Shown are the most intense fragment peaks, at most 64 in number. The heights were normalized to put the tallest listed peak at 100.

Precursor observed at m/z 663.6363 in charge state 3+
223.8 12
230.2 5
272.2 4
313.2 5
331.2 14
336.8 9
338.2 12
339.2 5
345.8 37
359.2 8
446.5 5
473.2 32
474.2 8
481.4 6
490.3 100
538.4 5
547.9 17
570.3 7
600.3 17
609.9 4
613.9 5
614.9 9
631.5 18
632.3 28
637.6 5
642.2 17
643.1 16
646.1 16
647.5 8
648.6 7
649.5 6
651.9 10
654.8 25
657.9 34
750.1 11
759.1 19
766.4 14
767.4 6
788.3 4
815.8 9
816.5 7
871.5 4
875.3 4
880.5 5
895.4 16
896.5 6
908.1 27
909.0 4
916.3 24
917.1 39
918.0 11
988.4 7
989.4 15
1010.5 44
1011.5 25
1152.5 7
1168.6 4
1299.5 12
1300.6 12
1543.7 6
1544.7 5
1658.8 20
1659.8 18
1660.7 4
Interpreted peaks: 331.2 y(2) +RR; 223.8 y(3)++ +D; 345.8 y(5)++ +ED; 446.5 y(7)++ +SD; 490.3 y(8)++ +S; 547.9 y(9)++ +D; 759.1 y(13)++; 815.8 y(14)++ +N; 359.2 b(1) +[+229.1629]-E; 473.2 b(2) +N; 570.3 b(3) +P; 766.4 b(5) +PV; 895.4 b(6) +E; 1010.5 b(7) +D; 1299.5 b(10) +SSD; 1543.7 b(12) +ED; 1658.8 b(13) +D; 908.1 b(14)++ +R; 313.2 y(2)-H2O; 788.3 y(6)-NH3; 875.3 y(7)-NH3; 481.4 y(8)-H2O++; 657.9 precursor-H2O+++; 474.2 b(2) isotope; 767.4 b(5) isotope; 896.5 b(6) isotope; 1011.5 b(7) isotope; 1300.6 b(10) isotope; 1544.7 b(12) isotope; 1659.8 b(13) isotope
Peptide call: [+229.1629]-ENPPVEDSSDEDDRR (prob. 0.99)
Mods: a TMT 6/10/11-plex tag on the N-terminus
Chemical formula: C76[13C]4H126N23[15N]O35
Calculated monoisotopic mass: 1987.8922 Da
Mass error: -2.6 ppm
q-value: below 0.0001
Residues whose order the peaks leave open: P4-V5, S9-D10, E11-D12

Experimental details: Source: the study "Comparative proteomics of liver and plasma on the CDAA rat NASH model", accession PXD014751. Sample species: Rattus norvegicus. Conditions of this sample: strain: Han Wistar (RjHan:WI); time: 12 weeks on diet; diet: CDAA and CSAA animals mixed in one TMT plex. Enzyme: trypsin. Spectra were acquired by CID fragmentation; the instrument was Orbitrap Fusion Lumos. Low-resolution MS/MS; allow 0.5 m/z on fragment masses.